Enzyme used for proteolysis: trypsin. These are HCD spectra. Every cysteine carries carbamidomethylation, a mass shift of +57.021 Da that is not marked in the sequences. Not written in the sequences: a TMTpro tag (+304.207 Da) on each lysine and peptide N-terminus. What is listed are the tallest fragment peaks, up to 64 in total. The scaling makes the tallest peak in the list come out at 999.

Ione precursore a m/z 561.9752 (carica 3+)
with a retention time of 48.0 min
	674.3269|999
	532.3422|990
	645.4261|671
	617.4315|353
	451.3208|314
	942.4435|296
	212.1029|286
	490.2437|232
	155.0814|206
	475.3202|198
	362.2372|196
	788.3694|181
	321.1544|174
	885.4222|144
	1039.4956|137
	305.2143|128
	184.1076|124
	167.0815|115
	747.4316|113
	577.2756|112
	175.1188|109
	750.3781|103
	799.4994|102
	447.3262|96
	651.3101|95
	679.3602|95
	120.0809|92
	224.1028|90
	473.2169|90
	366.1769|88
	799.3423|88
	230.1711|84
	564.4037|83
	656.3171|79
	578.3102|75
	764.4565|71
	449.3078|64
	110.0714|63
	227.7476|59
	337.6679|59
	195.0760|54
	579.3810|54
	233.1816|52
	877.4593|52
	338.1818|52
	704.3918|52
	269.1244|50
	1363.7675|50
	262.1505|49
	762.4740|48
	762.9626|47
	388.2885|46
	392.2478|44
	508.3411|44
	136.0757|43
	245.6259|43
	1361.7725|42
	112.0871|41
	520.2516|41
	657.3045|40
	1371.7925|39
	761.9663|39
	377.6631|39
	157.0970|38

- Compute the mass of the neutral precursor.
  M = (m/z − 1.00728) × 3 = 1682.904 Da.

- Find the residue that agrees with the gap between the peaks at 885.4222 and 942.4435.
  Subtraction gives 57.0213, which matches the residue mass of glycine (G) (57.0215).

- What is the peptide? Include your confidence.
  1) GIGLPGPNPSPMSR	confident

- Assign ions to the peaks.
  y6 = 674.3269; b3 = 532.3422; b4 = 645.4261; a4 = 617.4315; y9 = 942.4435; internal PN = 212.1029; y4 = 490.2437; internal PG = 155.0814; b2 = 475.3202; b1 = 362.2372; y7 = 788.3694; y8 = 885.4222; y10 = 1039.4956; intact tag = 305.2143; internal PN-CO = 184.1076; y5 = 577.2756; y1 = 175.1188; b6 = 799.4994; a2 = 447.3262; y4-NH3 = 473.2169; internal PGPN = 366.1769; y6-H2O = 656.3171; y6^2 = 337.6679; internal GPN = 269.1244; y2 = 262.1505; y4^2 = 245.6259; imm R-NH3 = 112.0871; y10^2 = 520.2516; y6-NH3 = 657.3045

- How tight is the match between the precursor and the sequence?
  The m/z calculates to 561.9772, so the error is -3.6 ppm.